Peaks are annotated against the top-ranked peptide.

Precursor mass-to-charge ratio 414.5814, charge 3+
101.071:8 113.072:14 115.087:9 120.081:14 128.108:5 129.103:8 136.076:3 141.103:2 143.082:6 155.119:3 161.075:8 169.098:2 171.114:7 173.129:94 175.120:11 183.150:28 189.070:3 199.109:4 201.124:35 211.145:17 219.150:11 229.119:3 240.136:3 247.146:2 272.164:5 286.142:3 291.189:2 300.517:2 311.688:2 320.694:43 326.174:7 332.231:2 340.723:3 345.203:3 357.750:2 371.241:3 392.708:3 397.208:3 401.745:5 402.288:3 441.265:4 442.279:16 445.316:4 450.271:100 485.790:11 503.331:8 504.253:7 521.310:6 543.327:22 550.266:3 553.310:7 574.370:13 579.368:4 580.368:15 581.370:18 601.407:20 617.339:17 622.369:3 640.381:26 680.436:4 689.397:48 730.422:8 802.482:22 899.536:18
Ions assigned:
mz,ion
175.120,y1 +R
402.288,y3 +VK
503.331,y4 +T
574.370,y5 +A
689.397,y6 +D
345.203,y6++
802.482,y7 +L
401.745,y7++
899.536,y8 +P
450.271,y8++
485.790,y9++ +A
521.310,y10++ +A
201.124,b2 +TV
272.164,b3 +A
441.265,y8-H2O++
173.129,a2
115.087,int. AA-CO
141.103,int. AP-CO
143.082,int. AA
169.098,int. AP
171.114,int. VA
183.150,int. PL-CO
211.145,int. PL
229.119,int. LD
240.136,int. AAP
326.174,int. PLD
397.208,int. APLD
Sequences that fit:
1. TVAAPLDATVKR, probability 0.99
PTMs: none
Molecular formula: C54H96N16O17
Error: +6.8 ppm
Bond coverage: 9 of 11
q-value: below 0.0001
Protein match: Pyruvate carboxylase (C3Y92_12890, A0A4P6HN69)
Location: 1166-1177
Precursor neutral mass: 1240.722 Da

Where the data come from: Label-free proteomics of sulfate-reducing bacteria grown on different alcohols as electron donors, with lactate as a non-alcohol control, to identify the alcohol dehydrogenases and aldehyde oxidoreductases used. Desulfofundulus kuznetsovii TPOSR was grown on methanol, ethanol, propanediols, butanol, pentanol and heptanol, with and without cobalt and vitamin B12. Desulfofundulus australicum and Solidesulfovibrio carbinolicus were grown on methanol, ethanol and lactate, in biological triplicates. Sample details: material: cells; genotype: wild type; treatment: electron donor: methanol; dose: 20 mM; medium: sulfate basal medium with cobalt and vitamin B12; time: mid-exponential phase. Digestion was done with trypsin. Measured on Orbitrap Exploris 480 (HCD).